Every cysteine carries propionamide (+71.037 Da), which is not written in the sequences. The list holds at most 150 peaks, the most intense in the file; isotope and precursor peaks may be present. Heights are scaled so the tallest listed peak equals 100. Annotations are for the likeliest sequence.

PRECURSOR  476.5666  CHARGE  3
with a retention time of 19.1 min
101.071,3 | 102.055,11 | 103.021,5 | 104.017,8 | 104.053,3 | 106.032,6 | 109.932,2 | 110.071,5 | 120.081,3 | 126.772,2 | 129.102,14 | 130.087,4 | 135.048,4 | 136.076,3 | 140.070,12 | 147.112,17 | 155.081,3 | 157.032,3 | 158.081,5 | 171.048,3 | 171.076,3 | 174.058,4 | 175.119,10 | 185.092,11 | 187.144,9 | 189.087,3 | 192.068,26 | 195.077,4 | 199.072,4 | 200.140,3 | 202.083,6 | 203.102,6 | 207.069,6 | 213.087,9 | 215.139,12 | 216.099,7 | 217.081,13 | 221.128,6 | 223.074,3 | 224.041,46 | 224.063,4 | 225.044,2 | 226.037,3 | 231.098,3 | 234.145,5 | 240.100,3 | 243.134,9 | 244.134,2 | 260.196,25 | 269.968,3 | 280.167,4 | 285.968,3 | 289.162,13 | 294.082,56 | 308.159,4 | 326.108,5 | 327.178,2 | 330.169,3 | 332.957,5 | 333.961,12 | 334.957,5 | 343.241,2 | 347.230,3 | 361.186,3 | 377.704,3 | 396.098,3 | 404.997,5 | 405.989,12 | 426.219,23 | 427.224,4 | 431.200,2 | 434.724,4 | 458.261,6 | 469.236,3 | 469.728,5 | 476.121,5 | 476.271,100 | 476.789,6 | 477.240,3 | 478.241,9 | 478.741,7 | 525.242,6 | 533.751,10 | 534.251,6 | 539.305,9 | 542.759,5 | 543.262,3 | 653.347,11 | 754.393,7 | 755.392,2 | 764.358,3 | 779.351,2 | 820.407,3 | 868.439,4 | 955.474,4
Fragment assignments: 175.12 (y1 +R) | 289.16 (y2 +N) | 426.22 (y3 +H) | 539.31 (y4 +L) | 653.35 (y5 +N) | 327.18 (y5++) | 754.39 (y6 +T) | 377.70 (y6++) | 868.44 (y7 +N) | 434.72 (y7++) | 955.47 (y8 +S) | 478.24 (y8++) | 542.76 (y9++ +E) | 231.10 (b2 +ET) | 469.24 (y8-H2O++) | 469.73 (y8-NH3++) | 533.75 (y9-H2O++) | 213.09 (b2-H2O) | 102.06 (a1) | 203.10 (a2) | 330.17 (internal LES) | 110.07 (Imm-H) | 427.22 (y3 iso1) | 478.74 (y8++ iso1) | 534.25 (y9-H2O++ iso1) | 543.26 (y9++ iso1) | 755.39 (y6 iso1)
First choice: ETLESNTNLHNR - confident, 99%
Modifications: none
Formula: C57H94N20O23
Bonds covered: 10 of 11
Stretches of unproven order: E1-T2

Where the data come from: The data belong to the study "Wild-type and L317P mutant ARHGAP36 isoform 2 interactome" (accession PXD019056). Material from Mus musculus was analysed. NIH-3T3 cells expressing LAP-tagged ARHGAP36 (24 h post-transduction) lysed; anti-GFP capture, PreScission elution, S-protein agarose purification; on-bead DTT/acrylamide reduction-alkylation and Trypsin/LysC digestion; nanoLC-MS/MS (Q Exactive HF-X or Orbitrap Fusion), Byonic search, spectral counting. Experimental condition: strain: NIH-3T3; material: fibroblast cells; treatment: retroviral transduction of ARHGAP36-LAP; time: 24 hours after transduction; medium: DMEM with 10% calf serum; extract: LAP tandem affinity purification (anti-GFP and S-protein beads), on-bead digest. Digestion enzyme: trypsin.